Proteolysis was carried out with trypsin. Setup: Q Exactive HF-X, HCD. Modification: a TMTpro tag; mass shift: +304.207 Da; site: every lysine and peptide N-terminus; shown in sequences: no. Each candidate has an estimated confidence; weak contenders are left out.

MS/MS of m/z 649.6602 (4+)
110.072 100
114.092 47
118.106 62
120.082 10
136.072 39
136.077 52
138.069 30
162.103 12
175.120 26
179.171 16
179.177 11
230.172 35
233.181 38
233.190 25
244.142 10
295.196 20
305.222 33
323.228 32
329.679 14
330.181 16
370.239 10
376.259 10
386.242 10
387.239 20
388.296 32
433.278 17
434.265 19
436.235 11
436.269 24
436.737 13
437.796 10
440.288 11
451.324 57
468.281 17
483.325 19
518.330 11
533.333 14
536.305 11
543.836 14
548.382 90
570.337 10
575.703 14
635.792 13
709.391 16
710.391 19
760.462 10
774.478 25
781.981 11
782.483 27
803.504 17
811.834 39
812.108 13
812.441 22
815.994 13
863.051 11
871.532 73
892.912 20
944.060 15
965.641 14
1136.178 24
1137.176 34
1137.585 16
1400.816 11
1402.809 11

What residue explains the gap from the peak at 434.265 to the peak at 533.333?
With a residue mass of 99.068, valine (V) matches the gap of 99.068.

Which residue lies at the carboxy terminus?
Lysine (K)

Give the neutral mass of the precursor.
The m/z less the proton mass (1.00728), all multiplied by 4, is 2594.612 Da.

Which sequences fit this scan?
EVKPETKPPEPK, probability 99%

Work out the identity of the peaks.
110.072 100 ?
114.092 47 ?
118.106 62 ?
120.082 10 ?
136.072 39 ?
136.077 52 ?
138.069 30 ?
162.103 12 ?
175.120 26 ?
179.171 16 ?
179.177 11 ?
230.172 35 ?
233.181 38 ?
233.190 25 ?
244.142 10 ?
295.196 20 ?
305.222 33 ?
323.228 32 ?
329.679 14 ?
330.181 16 ?
370.239 10 ?
376.259 10 ?
386.242 10 ?
387.239 20 ?
388.296 32 ?
433.278 17 ?
434.265 19 b1
436.235 11 ?
436.269 24 y5++
436.737 13 ?
437.796 10 ?
440.288 11 ?
451.324 57 y1
468.281 17 ?
483.325 19 b3++
518.330 11 ?
533.333 14 b2
536.305 11 ?
543.836 14 ?
548.382 90 y2
570.337 10 ?
575.703 14 b7+++
635.792 13 ?
709.391 16 ?
710.391 19 ?
760.462 10 internal KPET
774.478 25 y4
781.981 11 ?
782.483 27 ?
803.504 17 ?
811.834 39 ?
812.108 13 ?
812.441 22 ?
815.994 13 y9++
863.051 11 b7++
871.532 73 y5
892.912 20 ?
944.060 15 ?
965.641 14 b3
1136.178 24 ?
1137.176 34 ?
1137.585 16 ?
1400.816 11 ?
1402.809 11 ?

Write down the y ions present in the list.
y1, y2, y4, y5 and y9.

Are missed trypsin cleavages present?
The peptide contains none.